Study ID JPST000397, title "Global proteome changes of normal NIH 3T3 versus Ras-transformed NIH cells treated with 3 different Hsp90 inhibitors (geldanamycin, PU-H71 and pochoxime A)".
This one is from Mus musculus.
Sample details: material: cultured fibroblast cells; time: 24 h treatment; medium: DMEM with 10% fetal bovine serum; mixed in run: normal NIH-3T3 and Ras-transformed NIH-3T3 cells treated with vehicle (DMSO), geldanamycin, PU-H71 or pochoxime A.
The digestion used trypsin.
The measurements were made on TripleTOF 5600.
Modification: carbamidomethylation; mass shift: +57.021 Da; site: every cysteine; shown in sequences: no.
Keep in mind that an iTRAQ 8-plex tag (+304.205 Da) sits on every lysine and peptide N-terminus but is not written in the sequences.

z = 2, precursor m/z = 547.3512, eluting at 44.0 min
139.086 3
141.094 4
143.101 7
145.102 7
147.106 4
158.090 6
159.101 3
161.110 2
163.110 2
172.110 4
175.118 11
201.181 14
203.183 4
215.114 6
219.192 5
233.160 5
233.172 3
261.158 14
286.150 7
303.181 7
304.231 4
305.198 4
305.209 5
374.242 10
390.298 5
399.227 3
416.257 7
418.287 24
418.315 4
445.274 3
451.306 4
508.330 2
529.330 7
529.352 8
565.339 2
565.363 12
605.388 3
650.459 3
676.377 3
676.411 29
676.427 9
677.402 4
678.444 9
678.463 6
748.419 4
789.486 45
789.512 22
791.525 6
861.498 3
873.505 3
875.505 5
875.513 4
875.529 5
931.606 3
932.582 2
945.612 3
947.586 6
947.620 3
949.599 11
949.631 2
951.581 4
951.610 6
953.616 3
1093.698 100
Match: IFLLAGR, probability 35%; or LFILAGR, probability 30%; or LFLIAGR, probability 30%
Leucine and isoleucine cannot be told apart here.
Measured neutral mass: 1092.688 Da
Fragment ions for the leading candidate: 158.09 -> y1-NH3+, 175.12 -> y1+, 215.11 -> y2-NH3+, 286.15 -> y3-NH3+, 303.18 -> y3+, 305.21 -> cleaved tag, 374.24 -> internal FLL, 390.30 -> a1+, 416.26 -> y4+, 529.35 -> y5+, 565.36 -> b2+, 650.46 -> a3+, 676.41 -> y6+, 678.44 -> b3+, 791.53 -> b4+, 1093.70 -> parent+